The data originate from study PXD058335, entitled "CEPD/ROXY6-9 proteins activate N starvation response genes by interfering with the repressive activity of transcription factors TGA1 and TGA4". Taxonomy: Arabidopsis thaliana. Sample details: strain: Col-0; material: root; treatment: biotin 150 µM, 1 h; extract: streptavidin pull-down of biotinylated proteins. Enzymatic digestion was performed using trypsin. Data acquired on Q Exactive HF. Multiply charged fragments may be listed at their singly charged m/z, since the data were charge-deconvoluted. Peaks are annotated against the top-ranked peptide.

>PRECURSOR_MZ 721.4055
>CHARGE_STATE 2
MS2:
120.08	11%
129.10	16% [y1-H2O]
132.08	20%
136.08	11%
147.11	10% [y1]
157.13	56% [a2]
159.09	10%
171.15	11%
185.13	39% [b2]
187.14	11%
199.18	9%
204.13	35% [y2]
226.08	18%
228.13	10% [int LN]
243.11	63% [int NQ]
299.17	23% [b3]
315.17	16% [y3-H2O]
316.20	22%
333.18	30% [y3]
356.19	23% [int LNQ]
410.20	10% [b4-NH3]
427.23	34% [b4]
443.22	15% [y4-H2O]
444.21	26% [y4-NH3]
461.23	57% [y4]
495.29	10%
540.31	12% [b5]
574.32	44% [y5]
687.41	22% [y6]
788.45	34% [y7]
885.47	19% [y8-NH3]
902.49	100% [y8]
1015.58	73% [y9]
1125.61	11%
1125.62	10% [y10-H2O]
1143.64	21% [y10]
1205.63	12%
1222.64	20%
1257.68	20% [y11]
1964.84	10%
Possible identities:
1) ALNQLNTLIQEGK, very high, 99%
Monoisotopic mass: 1440.7936 Da | Bonds covered: 11 of 12 | Order taken from the database: A1-L2